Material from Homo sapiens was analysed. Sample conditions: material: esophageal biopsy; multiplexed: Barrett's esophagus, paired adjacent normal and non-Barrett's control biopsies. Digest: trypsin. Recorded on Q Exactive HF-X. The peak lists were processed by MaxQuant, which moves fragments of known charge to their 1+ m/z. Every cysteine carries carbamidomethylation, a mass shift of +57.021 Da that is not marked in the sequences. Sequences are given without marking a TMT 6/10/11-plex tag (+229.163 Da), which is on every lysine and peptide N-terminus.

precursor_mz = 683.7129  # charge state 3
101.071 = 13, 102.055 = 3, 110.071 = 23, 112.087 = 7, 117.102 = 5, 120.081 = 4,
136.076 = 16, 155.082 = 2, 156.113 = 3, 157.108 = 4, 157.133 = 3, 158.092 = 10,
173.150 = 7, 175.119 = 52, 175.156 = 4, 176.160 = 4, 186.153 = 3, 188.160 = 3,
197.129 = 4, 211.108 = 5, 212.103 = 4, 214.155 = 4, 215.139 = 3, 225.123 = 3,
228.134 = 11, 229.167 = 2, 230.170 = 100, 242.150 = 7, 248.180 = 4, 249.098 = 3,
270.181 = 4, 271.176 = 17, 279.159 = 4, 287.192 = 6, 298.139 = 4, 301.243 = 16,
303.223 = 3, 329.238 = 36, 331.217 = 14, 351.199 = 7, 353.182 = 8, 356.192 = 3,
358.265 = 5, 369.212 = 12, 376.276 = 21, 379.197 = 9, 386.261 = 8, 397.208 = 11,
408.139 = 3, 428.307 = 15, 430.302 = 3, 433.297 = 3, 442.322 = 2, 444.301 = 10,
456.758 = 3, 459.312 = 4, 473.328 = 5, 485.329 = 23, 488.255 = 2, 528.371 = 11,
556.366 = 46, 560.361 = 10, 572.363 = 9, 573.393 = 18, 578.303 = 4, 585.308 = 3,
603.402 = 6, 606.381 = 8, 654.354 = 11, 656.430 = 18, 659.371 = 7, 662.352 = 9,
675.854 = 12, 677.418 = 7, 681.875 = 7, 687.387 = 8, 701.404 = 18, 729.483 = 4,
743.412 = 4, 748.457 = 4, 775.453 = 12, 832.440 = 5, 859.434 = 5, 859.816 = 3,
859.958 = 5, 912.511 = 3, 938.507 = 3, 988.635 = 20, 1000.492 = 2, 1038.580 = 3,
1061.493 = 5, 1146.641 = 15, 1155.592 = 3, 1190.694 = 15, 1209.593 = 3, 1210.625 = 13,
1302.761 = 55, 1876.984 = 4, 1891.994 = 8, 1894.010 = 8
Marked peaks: 101.071 = Imm-Q, 102.055 = Imm-E, 112.087 = Imm-R-NH3, 157.108 = y1-H2O, 158.092 = y1-NH3, 175.119 = y1, 230.170 = intact tag, 303.223 = a1, 331.217 = b1, 430.302 = y5²⁺, 444.301 = b2, 572.363 = b3, 681.875 = y10²⁺, 687.387 = b4, 729.483 = y4-NH3, 859.434 = b6, 859.958 = y13²⁺, 988.635 = y6, 1061.493 = b8, 1190.694 = y8
Possible identities:
#1 TIQDGDSDELTIKR 99%
Modifications: only the fixed ones; Theoretical neutral mass: 2048.1155 Da; Precursor error: +0.6 ppm; Cleavages seen: 8 of 13; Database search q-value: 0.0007; Observed mass: 2048.117 Da; Residues the ladder does not order: G5-D6, S7-D8, L10-K13